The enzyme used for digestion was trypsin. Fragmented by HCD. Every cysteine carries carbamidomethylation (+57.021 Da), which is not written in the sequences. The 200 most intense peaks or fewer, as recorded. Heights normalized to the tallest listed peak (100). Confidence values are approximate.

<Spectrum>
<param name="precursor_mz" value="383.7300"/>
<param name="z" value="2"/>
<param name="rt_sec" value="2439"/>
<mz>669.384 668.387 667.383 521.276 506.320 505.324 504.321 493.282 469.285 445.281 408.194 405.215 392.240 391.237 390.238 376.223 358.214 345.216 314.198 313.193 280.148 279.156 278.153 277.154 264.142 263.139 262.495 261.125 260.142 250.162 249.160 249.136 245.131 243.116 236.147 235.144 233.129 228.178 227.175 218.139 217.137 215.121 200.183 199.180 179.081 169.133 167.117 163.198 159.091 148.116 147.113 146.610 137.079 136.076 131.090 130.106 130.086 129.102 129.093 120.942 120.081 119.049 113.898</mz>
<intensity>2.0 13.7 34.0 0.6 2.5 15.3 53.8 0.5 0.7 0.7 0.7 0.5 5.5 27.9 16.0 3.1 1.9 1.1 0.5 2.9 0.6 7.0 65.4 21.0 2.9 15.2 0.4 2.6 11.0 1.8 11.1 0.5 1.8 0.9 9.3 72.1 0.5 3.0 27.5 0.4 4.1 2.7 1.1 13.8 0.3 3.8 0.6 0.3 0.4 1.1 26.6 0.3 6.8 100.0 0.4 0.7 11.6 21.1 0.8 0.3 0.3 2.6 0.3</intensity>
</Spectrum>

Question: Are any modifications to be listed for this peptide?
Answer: No modifications to list.

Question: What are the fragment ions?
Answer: 147.113 y1, 278.153 y2, 391.237 y3, 504.321 y4, 667.383 y5, 263.139 b2, 376.223 b3, 129.102 y1-H2O, 130.086 y1-NH3, 260.142 y2-H2O, 261.125 y2-NH3, 245.131 b2-H2O, 358.214 b3-H2O, 235.144 a2, 199.180 internal-LL-CO, 227.175 internal-LL, 249.160 internal-YL-CO, 277.154 internal-YL, 390.238 internal-YLL, 521.276 internal-YLLM, 136.076 Y immonium, 130.106 y1-H2O M+1, 131.090 y1-NH3 M+1, 137.079 Y immonium M+1, 148.116 y1 M+1, 200.183 internal-LL-CO M+1, 228.178 internal-LL M+1, 236.147 a2 M+1, 250.162 internal-YL-CO M+1, 264.142 b2 M+1, 279.156 y2 M+1, 392.240 y3 M+1, 505.324 y4 M+1, 668.387 y5 M+1, 669.384 y5 M+2

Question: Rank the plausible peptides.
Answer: VYLLMK, confident

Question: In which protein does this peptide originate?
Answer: DNA-directed RNA polymerases I, II, and III subunit RPABC3 (POLR2H, P52434), residues 141 to 146.

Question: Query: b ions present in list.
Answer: b2 and b3.

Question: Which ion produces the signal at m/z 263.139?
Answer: Ion: b2. m/z: 263.139. Corresponds to the first 2 residues (VY), charge 1+.

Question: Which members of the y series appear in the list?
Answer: y1, y2, y3, y4 and y5.